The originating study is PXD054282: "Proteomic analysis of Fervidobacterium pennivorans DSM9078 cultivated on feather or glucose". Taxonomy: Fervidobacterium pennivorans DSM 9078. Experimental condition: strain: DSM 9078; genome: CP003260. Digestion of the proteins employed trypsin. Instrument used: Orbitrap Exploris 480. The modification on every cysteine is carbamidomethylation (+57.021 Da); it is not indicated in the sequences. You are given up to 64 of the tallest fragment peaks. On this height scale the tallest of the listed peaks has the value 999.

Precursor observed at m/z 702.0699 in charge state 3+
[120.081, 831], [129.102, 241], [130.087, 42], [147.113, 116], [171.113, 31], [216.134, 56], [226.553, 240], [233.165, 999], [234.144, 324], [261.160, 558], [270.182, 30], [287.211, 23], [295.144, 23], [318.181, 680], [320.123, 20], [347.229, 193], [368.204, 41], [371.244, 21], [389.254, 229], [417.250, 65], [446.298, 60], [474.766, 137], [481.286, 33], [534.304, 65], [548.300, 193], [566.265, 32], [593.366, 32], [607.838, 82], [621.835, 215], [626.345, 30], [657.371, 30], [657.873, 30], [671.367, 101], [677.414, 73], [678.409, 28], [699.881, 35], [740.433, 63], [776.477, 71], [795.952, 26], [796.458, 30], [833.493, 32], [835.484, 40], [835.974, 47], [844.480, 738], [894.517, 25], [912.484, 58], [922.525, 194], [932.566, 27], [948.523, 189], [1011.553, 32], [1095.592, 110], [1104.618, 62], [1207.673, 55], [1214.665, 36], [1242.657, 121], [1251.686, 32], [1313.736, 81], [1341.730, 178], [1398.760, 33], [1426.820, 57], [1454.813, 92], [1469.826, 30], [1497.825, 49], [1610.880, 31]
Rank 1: FIGVPGGRIPVVGDFFVISK
Reliability: secure
Other contenders: none
Elemental formula: C102H158N24O24
Error: -0.1 ppm
Backbone bonds with an ion: 13 of 19
Protein: Carbohydrate ABC transporter substrate-binding protein, CUT1 family (Ferpe_0815, H9UBN8)
Position in protein: 273-292
Taxon: Fervidobacterium pennivorans
Neutral mass: 2103.188 Da
Order not shown by the fragments: F1-I2, G6-I9, P10-V11, G13-D14
Assignments: 147.113 = y1+ | 234.144 = y2+ | 347.229 = y3+ | 446.298 = y4+ | 593.366 = y5+ | 740.433 = y6+ | 912.484 = y8+ | 1011.553 = y9+ | 1207.673 = y11+ | 795.952 = y15++ | 844.480 = y16++ | 922.525 = y18++ | 261.160 = b2+ | 318.181 = b3+ | 417.250 = b4+ | 129.102 = y1-H2O+ | 130.087 = y1-NH3+ | 216.134 = y2-H2O+ | 835.974 = y16-NH3++ | 233.165 = a2+ | 389.254 = a4+ | 171.113 = int IG | 270.182 = int IGV | 295.144 = int FF | 320.123 = int GDF | 368.204 = int PGGR | 481.286 = int PGGRI | 120.081 = immonium F | 796.458 = y15++ M+1